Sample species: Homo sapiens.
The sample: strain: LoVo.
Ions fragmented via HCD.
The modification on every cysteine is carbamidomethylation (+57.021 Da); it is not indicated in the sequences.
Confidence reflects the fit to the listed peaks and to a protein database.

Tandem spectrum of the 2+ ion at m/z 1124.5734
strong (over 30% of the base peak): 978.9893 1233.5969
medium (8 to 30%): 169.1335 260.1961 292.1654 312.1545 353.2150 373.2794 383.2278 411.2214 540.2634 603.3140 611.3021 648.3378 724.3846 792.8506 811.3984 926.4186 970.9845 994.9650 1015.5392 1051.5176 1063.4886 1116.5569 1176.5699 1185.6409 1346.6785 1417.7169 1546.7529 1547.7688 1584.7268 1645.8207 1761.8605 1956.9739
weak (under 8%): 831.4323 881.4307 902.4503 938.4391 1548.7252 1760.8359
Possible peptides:
#1 YKPVDVEALGLHDYCDIIK: near certain
Elemental formula: C102H158N24O31S; Calculated mass: 2247.1246 Da; Mass error: +3.4 ppm; Bond coverage: 15 of 18; From protein: Bromodomain-containing protein 4 (BRD4, O60885); Position in protein: 377-395; Species: Homo sapiens; Precursor neutral mass: 2247.132 Da
Peak annotations: y2 (260.1961); b2 (292.1654); internal PVD (312.1545); y3 (373.2794); internal PVDV (411.2214); internal PVDVE (540.2634); b5 (603.3140); internal PVDVEA (611.3021); y5 (648.3378); y6 (811.3984); b7 (831.4323); b8 (902.4503); y7 (926.4186); b16 2+ (938.4391); y17 2+ (978.9893); b17 2+ (994.9650); b9 (1015.5392); b18 2+ (1051.5176); y8 (1063.4886); y9 (1176.5699); b11 (1185.6409); y10 (1233.5969); y11 (1346.6785); y12 (1417.7169); y13 (1546.7529); y13 iso1 (1547.7688); y14 (1645.8207); b15 (1760.8359); y17 (1956.9739)